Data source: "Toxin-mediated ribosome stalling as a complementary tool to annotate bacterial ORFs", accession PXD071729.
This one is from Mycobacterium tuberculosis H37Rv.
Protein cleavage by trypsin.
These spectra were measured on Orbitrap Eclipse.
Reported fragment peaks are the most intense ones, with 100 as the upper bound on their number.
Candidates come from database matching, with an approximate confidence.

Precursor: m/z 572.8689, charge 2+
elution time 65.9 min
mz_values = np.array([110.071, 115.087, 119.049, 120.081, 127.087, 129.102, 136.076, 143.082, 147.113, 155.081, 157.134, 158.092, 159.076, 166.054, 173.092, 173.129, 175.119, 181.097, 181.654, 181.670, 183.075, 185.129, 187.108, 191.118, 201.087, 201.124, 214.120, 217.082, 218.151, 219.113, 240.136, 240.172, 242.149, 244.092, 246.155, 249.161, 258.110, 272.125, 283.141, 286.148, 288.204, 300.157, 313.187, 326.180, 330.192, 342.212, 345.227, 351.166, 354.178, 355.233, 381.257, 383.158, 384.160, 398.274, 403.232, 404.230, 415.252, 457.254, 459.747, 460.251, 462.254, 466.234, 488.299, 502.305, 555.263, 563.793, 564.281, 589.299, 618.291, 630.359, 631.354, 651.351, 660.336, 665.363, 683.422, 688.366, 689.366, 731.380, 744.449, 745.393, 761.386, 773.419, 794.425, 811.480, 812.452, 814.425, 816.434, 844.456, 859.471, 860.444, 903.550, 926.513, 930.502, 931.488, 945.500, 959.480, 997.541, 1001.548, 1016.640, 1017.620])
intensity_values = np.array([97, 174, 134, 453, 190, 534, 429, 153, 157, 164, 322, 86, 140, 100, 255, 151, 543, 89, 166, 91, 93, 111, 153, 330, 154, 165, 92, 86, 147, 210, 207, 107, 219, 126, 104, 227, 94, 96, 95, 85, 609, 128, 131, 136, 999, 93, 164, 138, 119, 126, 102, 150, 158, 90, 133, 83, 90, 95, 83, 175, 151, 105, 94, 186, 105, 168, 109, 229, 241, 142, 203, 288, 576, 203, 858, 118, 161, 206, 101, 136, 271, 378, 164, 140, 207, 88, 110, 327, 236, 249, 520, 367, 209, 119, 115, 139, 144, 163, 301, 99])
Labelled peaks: 129.102 y1-18 | 147.113 y1 | 381.257 b4-17 | 398.274 b4 | 415.252 y8-17(2+) | 903.550 y9 | 1016.640 y10
Ranking:
#1 KLGVTILTATK (90%)
Modifications: none
Formula: C52H97N13O15
Calculated mass: 1143.7227 Da
Precursor mass error: +0.5 ppm
Explained intensity: 9%
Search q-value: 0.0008
Protein: Dihydrolipoyl dehydrogenase (lpdC, P9WHH9)
Location: 224-234
Species: Mycobacterium tuberculosis
Observed mass: 1143.723 Da
Order taken from the database: G3-V4, T5-T10